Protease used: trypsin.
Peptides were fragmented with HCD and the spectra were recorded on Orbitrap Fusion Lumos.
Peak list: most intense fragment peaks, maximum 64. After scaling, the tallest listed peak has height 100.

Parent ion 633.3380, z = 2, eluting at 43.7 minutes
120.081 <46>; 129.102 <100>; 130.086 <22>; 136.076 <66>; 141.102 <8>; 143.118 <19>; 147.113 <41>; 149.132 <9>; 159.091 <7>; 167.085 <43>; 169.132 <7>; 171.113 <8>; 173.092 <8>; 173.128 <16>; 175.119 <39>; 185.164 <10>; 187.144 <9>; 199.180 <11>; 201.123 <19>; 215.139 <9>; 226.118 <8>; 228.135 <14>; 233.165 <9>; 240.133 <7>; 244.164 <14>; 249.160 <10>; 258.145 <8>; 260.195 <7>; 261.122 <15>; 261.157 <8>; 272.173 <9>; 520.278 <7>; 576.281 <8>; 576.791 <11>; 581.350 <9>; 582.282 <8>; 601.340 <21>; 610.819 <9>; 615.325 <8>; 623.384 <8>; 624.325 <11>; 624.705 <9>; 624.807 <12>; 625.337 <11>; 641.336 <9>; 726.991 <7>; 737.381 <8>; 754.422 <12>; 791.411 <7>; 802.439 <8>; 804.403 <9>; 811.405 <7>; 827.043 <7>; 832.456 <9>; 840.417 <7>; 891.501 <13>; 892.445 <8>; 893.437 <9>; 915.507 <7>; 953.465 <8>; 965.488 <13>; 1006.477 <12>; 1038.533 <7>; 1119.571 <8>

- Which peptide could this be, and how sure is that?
  1. LNFHLYM(ox)ALK [0.99]

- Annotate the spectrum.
  imm. F at 120.08, y1-H2O at 129.10, y1-NH3 at 130.09, imm. Y at 136.08, y1 at 147.11, b2 at 228.14, y2 at 260.20, y9²⁺ at 576.79, p-CH4SO²⁺ at 601.34, p-H2O²⁺ at 624.33, b5 at 625.34, y5 at 641.34, y6-NH3 at 737.38, y6 at 754.42, b8 at 1006.48, y8 at 1038.53, b9 at 1119.57

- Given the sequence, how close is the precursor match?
  Error -1.9 ppm vs. calculated m/z 633.3392.

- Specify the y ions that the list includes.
  y1, y2, y5, y6, y8 and y9.